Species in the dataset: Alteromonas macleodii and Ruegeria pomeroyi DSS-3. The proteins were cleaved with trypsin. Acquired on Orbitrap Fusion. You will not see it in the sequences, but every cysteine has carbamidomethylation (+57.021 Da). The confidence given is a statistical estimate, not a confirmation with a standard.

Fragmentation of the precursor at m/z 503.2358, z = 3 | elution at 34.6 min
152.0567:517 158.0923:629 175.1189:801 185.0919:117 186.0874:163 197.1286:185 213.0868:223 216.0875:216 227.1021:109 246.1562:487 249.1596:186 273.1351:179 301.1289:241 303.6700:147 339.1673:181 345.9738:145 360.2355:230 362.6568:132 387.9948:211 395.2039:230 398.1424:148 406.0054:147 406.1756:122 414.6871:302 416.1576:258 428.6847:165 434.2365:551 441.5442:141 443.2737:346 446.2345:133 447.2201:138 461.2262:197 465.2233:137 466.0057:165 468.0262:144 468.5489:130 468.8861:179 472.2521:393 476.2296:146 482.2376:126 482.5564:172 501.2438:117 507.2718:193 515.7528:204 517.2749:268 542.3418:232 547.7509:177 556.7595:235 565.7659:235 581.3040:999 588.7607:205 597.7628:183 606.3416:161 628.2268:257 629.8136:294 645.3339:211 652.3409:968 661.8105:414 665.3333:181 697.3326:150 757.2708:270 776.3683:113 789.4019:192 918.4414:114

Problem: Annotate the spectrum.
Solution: 581.3040 y5; 652.3409 y6; 175.1189 y1; 158.0923 a2; 434.2365 y4; 246.1562 y2; 661.8105 y11 2+; 629.8136 y11-CH4SO 2+; 565.7659 y10-CH4SO 2+; 395.2039 y7 2+; 588.7607 y10-H2O 2+; 789.4019 y7; 597.7628 y10 2+; 665.3333 y12-CH4SO 2+; 428.6847 b7 2+; 186.0874 b2; 697.3326 y12 2+; 441.5442 y11 3+; 465.2233 y12 3+; 918.4414 y8

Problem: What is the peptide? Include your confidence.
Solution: NAKEM[Oxidation]EHAFSTAR [99%]